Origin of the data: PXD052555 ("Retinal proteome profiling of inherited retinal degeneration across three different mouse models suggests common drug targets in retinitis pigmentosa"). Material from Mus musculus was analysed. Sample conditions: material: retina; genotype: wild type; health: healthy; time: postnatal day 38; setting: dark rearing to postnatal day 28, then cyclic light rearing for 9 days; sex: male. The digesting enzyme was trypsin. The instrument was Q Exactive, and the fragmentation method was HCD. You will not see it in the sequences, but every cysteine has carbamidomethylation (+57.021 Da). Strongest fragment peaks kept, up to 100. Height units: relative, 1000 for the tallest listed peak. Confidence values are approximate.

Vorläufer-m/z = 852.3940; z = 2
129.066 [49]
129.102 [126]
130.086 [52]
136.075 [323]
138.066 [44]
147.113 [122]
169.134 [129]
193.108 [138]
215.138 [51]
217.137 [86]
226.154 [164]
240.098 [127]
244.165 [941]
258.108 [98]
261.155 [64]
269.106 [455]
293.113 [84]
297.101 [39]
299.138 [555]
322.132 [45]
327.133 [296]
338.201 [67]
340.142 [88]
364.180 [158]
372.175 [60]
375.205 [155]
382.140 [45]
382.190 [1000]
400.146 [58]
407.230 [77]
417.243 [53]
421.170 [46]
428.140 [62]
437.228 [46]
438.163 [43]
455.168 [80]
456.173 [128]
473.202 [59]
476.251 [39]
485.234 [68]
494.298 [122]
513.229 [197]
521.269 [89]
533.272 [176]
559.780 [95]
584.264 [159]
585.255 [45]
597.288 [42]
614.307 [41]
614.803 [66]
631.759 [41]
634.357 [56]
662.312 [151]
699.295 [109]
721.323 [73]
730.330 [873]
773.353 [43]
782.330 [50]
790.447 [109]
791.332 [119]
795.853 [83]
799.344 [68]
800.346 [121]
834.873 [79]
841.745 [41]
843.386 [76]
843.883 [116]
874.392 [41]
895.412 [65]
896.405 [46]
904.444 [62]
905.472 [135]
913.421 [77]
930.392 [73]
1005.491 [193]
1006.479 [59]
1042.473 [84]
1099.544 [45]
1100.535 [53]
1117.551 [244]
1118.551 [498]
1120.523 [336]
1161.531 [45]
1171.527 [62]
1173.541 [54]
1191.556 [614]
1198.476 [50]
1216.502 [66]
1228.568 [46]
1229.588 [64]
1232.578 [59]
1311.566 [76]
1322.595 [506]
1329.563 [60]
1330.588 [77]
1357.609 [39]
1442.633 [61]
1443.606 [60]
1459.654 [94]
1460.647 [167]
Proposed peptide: LMHMADTIEEGTMPK, near certain, 99%
Elemental formula: C71H118N18O24S3 | Precursor error: +0.4 ppm | Explained intensity: 60% | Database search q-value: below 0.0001 | Organism: Mus musculus
Peak identities: y1 147.113 | y2 244.165 | y3 375.205 | y4 476.251 | y5 533.272 | y6 662.312 | y8 904.444 | y9 1005.491 | y10 1120.523 | y11 1191.556 | y12 1322.595 | y13 1459.654 | y13++ 730.330 | y14++ 795.853 | b3 382.190 | b4 513.229 | b5 584.264 | b6 699.295 | b7 800.346 | b8 913.421 | b9 1042.473 | b10 1171.527 | b12 1329.563 | y1-H2O 129.102 | y1-NH3 130.086 | y2-H2O 226.154 | y7-H2O 773.353 | y11-H2O 1173.541 | y13-H2O++ 721.323 | b3-H2O 364.180 | b7-H2O 782.330 | b8-H2O 895.412 | b12-H2O 1311.566 | a2 217.137 | a4 485.234 | p-H2O++ 843.386 | p-NH3++ 843.883 | TI internal 215.138 | MH internal 269.106 | HMA internal 340.142 | IEE internal 372.175 | MHM internal 400.146 | HMAD internal 455.168